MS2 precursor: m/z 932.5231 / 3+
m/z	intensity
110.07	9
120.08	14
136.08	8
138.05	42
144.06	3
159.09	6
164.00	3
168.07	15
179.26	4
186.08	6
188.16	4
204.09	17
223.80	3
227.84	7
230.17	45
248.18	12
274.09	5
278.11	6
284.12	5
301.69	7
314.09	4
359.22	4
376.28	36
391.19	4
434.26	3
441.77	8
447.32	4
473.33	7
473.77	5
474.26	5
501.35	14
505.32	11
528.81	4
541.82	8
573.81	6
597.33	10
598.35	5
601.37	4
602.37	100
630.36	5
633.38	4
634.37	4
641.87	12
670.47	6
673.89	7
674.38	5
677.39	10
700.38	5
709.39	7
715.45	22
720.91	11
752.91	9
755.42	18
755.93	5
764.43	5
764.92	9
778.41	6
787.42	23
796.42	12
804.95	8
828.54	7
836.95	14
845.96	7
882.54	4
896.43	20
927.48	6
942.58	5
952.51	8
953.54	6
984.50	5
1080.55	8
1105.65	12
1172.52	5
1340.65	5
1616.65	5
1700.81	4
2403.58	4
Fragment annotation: 376.28 y1+; 505.32 y2+; 602.37 y3+; 301.69 y3++; 715.45 y4+; 828.54 y5+; 942.58 y6+; 1105.65 y7+; 473.77 b4++; 573.81 b6++; 630.36 b7++; 709.39 b9++; 752.91 b10++; 796.42 b11++; 845.96 b12++; 927.48 b13++; 984.50 b14++; 670.47 b2-CH4SO+; 359.22 b2-NH3++; 882.54 b4-CH4SO+; 700.38 b9-H2O++; 787.42 b11-H2O++; 836.95 b12-H2O++; 278.11 internal YN; 284.12 internal PDA; 391.19 internal YNL; 136.08 immonium Y; 230.17 whole tag
Leading candidate: [+229.1629]-M[+15.9949]K[+229.1629]PDAELSASSVYNLLPEK[+229.1629]
How sure: 90%
Lower-ranked matches: [+229.1629]-MK[+229.1629]P[+15.9949]DAELSASSVYNLLPEK[+229.1629] (prob. 10%)
Modifications: a TMT 6/10/11-plex tag on the N-terminus, oxidation on M1, a TMT 6/10/11-plex tag on K2 and a TMT 6/10/11-plex tag on K19
Elemental formula: C116[13C]12H210N25[15N]3O38S
Explained intensity: 49%
Bond coverage: 13 of 18
Species: Homo sapiens
Specificity: one end was not made by the enzyme
Order not shown by the fragments: M1-D4, A5-E6, S8-A9

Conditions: Sample: Homo sapiens. The study characterizes the vitreous proteome and phosphoproteome of patients with idiopathic epiretinal membrane, compared with patients with idiopathic macular hole as controls, to find fibrosis-related biomarkers and therapeutic targets. Samples were TMT-labelled and pooled, with parallel reaction monitoring used for verification. Conditions of this sample: material: vitreous humor. Protein cleavage by trypsin. Fragmentation by HCD; spectra measured on Orbitrap Exploris 480.